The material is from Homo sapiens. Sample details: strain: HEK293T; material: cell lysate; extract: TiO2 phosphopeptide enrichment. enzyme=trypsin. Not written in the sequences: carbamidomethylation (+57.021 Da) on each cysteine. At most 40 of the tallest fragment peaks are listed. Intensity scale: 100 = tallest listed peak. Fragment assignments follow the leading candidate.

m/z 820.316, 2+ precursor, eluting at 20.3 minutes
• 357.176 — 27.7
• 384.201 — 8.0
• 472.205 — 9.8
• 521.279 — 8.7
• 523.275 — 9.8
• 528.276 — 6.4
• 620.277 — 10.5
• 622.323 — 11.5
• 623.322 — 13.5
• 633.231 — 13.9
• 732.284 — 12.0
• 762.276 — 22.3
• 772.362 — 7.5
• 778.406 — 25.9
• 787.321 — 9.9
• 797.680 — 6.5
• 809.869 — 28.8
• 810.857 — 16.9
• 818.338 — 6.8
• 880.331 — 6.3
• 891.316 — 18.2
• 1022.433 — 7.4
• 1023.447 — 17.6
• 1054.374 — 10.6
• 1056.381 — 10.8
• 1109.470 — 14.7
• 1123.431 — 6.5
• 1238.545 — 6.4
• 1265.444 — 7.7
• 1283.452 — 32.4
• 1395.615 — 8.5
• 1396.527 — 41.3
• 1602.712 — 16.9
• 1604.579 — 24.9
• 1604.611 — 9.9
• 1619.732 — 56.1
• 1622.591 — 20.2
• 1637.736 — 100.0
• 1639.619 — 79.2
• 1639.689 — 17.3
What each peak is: {"1639.619": "prec", "1396.527": "y10", "1283.452": "y9", "357.176": "b3", "762.276": "y5", "891.316": "y6", "633.231": "y4", "732.284": "b6-NH3", "1054.374": "y7", "472.205": "b4", "1265.444": "y9-H2O"}
Possible peptides: {"NEIDNYEEDY[Phospho]QK": 0.99}
Modifications: phosphorylation on Y10 | Molecular formula: C66H95N16O31P | Calculated monoisotopic mass: 1638.6087 Da | Share of listed intensity explained: 36% | Protein: Spectrin beta chain, non-erythrocytic 1 (SPTBN1, Q01082) | Residues: 1109-1120 | Species: Homo sapiens